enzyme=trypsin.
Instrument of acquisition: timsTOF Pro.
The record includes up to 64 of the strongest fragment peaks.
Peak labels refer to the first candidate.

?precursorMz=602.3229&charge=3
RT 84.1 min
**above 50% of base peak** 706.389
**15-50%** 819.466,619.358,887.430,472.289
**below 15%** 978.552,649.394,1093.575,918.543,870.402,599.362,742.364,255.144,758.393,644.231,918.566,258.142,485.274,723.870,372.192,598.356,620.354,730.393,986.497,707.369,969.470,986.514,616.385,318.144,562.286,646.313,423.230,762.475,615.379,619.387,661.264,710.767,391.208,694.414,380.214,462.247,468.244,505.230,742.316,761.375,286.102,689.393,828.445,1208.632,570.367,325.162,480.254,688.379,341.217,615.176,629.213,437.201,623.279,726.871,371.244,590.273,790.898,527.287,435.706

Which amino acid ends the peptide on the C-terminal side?
R, that is, arginine.

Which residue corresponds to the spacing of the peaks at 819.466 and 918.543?
The step is 99.077; valine (V) has residue mass 99.068 and matches it.

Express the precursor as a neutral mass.
Evaluating 3 × (m/z − 1.00728) gives 1803.947 Da.

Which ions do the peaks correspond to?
{"371.244": "y3", "472.289": "y4", "619.358": "y5", "706.389": "y6", "819.466": "y7", "918.543": "y8", "341.217": "b3", "485.274": "b5", "598.356": "b6", "758.393": "b7", "887.430": "b8", "986.497": "b9", "255.144": "y2-NH3", "688.379": "y6-H2O", "723.870": "y13-H2O^2+", "468.244": "b5-NH3", "870.402": "b8-NH3", "969.470": "b9-NH3", "730.393": "a7"}

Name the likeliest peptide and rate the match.
LLNSGLC[Carbamidomethyl]EVISFTVPR
ID confidence: almost certain, 99%
Next best: none close

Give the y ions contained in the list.
y3, y4, y5, y6, y7 and y8.

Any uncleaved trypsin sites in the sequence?
Zero.